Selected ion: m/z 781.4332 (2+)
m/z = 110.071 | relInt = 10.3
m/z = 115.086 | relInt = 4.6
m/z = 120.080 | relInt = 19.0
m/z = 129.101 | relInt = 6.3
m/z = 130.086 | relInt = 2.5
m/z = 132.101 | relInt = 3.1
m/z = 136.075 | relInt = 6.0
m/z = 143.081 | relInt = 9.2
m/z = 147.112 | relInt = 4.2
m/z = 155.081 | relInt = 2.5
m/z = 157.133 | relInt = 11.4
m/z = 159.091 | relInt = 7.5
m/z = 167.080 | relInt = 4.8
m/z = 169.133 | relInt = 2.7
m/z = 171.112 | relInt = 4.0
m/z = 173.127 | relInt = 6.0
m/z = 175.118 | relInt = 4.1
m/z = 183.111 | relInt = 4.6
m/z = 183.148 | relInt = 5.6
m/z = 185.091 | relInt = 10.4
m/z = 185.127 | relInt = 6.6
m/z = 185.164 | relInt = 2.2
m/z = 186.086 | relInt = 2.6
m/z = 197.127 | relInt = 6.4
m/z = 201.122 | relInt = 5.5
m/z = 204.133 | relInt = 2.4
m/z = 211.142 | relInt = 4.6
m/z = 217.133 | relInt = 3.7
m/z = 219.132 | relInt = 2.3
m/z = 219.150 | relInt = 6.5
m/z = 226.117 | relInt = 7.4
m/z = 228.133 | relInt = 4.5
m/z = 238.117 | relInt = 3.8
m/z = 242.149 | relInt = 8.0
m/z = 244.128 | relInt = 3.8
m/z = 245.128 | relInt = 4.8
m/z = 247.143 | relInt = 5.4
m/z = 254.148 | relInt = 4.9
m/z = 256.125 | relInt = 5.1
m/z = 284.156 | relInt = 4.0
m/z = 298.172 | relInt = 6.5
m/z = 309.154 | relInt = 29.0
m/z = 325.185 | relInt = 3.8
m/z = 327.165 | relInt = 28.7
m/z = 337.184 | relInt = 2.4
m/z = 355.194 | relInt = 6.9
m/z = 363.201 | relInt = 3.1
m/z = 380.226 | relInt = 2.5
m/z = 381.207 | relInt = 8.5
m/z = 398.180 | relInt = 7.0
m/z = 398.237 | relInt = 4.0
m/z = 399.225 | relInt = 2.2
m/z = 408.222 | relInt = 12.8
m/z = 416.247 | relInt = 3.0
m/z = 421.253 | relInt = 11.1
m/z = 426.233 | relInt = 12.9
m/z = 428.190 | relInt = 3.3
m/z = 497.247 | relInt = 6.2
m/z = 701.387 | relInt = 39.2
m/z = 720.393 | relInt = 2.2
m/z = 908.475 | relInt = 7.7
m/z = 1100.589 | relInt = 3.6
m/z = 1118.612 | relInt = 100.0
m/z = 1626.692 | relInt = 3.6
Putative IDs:
* AATTVPLSTIADVFR	very strong
PTMs: none; Formula: C70H116N18O22; Precursor mass error: +0.4 ppm; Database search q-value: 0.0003; Precursor neutral mass: 1560.852 Da
Peaks accounted for:
ion	m/z
a2+	115.09
imm. F	120.08
b2+	143.08
internal IA-CO	157.13
internal VP-CO	169.13
internal TV-CO	173.13
y1+	175.12
internal TV-H2O	183.11
internal PL-CO	183.15
internal IA	185.13
internal VP	197.13
internal TV	201.12
internal PL	211.14
internal VF-CO	219.15
b3-H2O+	226.12
b3+	244.13
internal VF	247.14
internal TVP	298.17
b4-H2O+	327.17
y3+	421.25
b5-H2O+	426.23
y13-H2O++	701.39
y6+	720.39
y8+	908.48
y10+	1118.61

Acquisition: The digest was prepared with trypsin. Instrument: Q Exactive. The peak lists were processed by MaxQuant, which moves fragments of known charge to their 1+ m/z.